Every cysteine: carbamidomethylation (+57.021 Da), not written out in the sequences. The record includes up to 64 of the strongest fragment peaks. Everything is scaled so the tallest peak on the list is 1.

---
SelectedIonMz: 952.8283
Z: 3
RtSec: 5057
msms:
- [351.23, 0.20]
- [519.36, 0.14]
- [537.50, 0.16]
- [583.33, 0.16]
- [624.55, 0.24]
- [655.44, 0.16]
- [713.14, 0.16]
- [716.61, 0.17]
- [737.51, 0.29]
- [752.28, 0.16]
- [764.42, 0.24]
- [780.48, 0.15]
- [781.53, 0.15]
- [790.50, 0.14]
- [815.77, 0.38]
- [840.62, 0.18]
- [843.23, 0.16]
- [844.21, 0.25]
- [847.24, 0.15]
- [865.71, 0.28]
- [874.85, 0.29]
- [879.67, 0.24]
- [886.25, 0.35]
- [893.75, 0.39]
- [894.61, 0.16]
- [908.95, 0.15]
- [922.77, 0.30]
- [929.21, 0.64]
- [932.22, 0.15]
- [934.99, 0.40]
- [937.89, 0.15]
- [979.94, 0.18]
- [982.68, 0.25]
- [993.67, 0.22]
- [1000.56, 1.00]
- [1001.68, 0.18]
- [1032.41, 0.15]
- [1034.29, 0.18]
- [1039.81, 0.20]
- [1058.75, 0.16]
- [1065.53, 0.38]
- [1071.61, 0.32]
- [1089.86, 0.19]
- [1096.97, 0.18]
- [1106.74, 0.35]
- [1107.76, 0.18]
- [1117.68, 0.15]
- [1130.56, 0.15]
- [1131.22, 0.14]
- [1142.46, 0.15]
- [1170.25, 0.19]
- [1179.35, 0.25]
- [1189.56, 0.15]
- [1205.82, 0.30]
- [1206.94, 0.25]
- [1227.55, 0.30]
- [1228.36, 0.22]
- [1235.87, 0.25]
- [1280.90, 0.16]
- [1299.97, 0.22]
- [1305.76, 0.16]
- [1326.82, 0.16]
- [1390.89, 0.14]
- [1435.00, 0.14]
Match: GLFNVVTNWDRDLVGVAPLAEWQEK (confidence 0.90)
Backbone bonds with an ion: 6 of 24; Order not shown by the fragments: G1-L13, P18-L19, A20-K25
Peak identities:
y6	790.50
b14++	815.77
b15++	844.21
y15-H2O++ or y22+++	847.24
b16++	893.75
b17++	929.21
y8	1000.56
y8 iso1	1001.68
b19++	1034.29
y9	1071.61
y11 or b22++	1227.55
y12	1326.82

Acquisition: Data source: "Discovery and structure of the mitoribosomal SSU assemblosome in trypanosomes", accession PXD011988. Taxon: Trypanosoma brucei brucei TREU927. Recorded for this sample: strain: TREU927; material: affinity-purified mitoribosomal small subunit assembly intermediate. The protease used was trypsin. Spectra from LTQ Orbitrap Elite. MS2 resolution: low (0.5 m/z tolerance).